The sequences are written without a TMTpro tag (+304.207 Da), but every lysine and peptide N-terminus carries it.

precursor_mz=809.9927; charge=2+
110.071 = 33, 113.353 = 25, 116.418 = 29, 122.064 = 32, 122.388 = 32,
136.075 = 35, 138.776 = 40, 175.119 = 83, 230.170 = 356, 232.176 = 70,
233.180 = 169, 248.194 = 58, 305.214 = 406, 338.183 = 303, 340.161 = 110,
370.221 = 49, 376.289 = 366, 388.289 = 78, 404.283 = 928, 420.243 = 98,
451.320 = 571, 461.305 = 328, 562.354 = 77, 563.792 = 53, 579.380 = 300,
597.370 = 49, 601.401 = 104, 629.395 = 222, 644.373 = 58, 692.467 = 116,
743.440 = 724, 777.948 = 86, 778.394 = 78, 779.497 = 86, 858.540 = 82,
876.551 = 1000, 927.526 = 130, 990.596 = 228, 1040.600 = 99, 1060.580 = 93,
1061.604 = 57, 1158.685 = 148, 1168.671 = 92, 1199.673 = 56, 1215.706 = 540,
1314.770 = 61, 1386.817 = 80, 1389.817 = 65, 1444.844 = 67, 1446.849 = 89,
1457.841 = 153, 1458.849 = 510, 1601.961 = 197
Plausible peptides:
1. VGPANPSLQK (confidence 99%)
Modifications: only the fixed ones; Calculated mass: 1617.9699 Da; Precursor mass error: +0.6 ppm; Intensity explained: 67%; Backbone bonds with an ion: 8 of 9; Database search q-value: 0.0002; Protein: Carbonic anhydrase 1 (Ca1, P13634); Protein's organism: Mus musculus; Measured neutral mass: 1617.971 Da
Fragment matches:
ion	m/z
whole tag	305.214
internal GPAN	340.161
a1	376.289
b1	404.283
y1	451.320
b2	461.305
y2-NH3	562.354
y2	579.380
a4	601.401
b4	629.395
y3	692.467
b5	743.440
y4	779.497
y5-H2O	858.540
y5	876.551
b7	927.526
y6	990.596
b8	1040.600
y8	1158.685
b9	1168.671
y9	1215.706

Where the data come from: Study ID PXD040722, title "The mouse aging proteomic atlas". Sample species: Mus musculus. Experimental condition: strain: C57BL/6J; genotype: wild type; mixed in run: ages 6, 15, 24 and 30 months. The proteins were cleaved with trypsin. Spectra from Orbitrap Fusion Lumos.